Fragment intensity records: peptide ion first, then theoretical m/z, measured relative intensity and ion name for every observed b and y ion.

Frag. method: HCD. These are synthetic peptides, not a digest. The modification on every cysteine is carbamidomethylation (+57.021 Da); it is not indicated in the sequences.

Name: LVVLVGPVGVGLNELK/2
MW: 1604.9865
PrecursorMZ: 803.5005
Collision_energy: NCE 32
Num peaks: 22
147.113 2 y1
213.160 81 b2
260.197 3 y2
312.228 100 b3
389.239 1 y3
425.312 39 b4
503.282 8 y4
513.303 6 y10^2
524.381 4 b5
541.814 5 y11^2
581.402 2 b6
591.348 2 y12^2
616.366 3 y5
673.388 19 y6
772.456 5 y7
829.478 22 y8
928.546 3 y9
1025.599 32 y10
1082.620 70 y11
1181.689 22 y12
1294.773 7 y13
1393.841 3 y14

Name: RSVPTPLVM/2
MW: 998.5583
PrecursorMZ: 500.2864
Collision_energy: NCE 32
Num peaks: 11
150.058 26 y1
249.127 20 y2
271.158 3 b5^2
319.685 12 b6^2
343.209 4 b3
376.227 2 b7^2
459.264 3 y4
541.309 50 b5
638.362 1 b6
751.446 100 b7
850.515 19 b8

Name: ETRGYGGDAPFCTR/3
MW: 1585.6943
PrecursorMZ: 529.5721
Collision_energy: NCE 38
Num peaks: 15
175.119 12 y1
276.167 7 y2
340.663 43 y5^2
376.181 1 y6^2
387.199 4 b3
436.197 41 y3
444.220 2 b4
583.266 82 y4
607.283 4 b5
664.305 6 b6
680.318 100 y5
721.326 6 b7
751.356 7 y6
836.353 98 b8
907.390 12 b9

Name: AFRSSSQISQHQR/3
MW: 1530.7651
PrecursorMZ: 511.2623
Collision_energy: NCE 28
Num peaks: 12
303.178 17 y2
328.167 25 y5^2
382.688 25 b7^2
384.709 8 y6^2
440.236 33 y3
482.746 8 b9^2
568.295 33 y4
636.310 17 b6
655.327 100 y5
764.369 75 b7
768.411 17 y6
877.453 17 b8

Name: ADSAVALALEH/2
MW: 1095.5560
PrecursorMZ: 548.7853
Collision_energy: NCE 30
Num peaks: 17
156.077 43 y1
187.071 29 b2
274.103 30 b3
285.119 27 y2
345.140 26 b4
376.719 4 y7^2
398.203 23 y3
444.209 15 b5
469.241 36 y4
515.246 4 b6
582.325 39 y5
628.330 2 b7
653.362 100 y6
752.430 52 y7
823.467 13 y8
910.499 13 y9
1025.526 3 y10

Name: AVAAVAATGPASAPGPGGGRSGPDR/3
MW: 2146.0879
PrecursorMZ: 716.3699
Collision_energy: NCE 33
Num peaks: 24
171.113 24 b2
175.119 31 y1
242.150 59 b3
313.187 60 b4
412.255 13 b5
444.220 3 y4
478.239 2 y10^2
483.293 9 b6
531.252 3 y5
554.330 3 b7
555.276 21 y12^2
590.794 7 y13^2
634.311 9 y14^2
655.377 1 b8
669.829 3 y15^2
718.355 62 y16^2
746.866 77 y17^2
797.390 61 y18^2
832.909 60 y19^2
868.427 100 y20^2
917.961 31 y21^2
953.480 13 y22^2
988.998 19 y23^2
1109.545 5 y12

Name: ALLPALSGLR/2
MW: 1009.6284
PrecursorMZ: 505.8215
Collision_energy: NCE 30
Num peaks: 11
175.119 2 y1
185.128 40 b2
298.213 6 b3
345.224 3 y3
357.219 66 y7^2
413.761 11 y8^2
432.257 7 y4
545.341 14 y5
616.378 13 y6
713.430 100 y7
826.515 9 y8

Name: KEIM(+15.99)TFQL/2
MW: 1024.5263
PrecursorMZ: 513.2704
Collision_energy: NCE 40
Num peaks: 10
132.102 100 y1
258.145 20 b2
259.636 24 b4^2
260.160 15 y2
310.160 9 b5^2
371.229 55 b3
518.264 36 b4
619.312 66 b5
766.380 18 b6
894.439 4 b7

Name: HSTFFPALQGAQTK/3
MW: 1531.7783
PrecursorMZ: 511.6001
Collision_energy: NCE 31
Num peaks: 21
147.113 22 y1
225.098 9 b2
248.160 10 y2
310.645 4 b5^2
316.672 2 y6^2
326.146 4 b3
359.171 20 b6^2
373.214 5 y7^2
376.219 7 y3
394.690 8 b7^2
447.256 8 y4
457.259 24 y9^2
473.214 32 b4
504.278 76 y5
620.283 100 b5
632.336 50 y6
745.420 37 y7
788.373 66 b7
816.457 17 y8
901.457 7 b8
913.510 10 y9

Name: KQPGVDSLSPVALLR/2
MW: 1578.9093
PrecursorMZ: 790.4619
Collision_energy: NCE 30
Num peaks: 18
175.119 8 y1
257.161 21 b2
288.203 3 y2
354.214 1 b3
401.287 2 y3
472.324 2 y4
510.303 3 b5
625.330 3 b6
662.385 100 y13^2
668.445 18 y6
726.414 7 y14^2
755.477 24 y7
868.561 8 y8
955.594 21 y9
1070.620 22 y10
1169.689 4 y11
1226.710 7 y12
1323.763 79 y13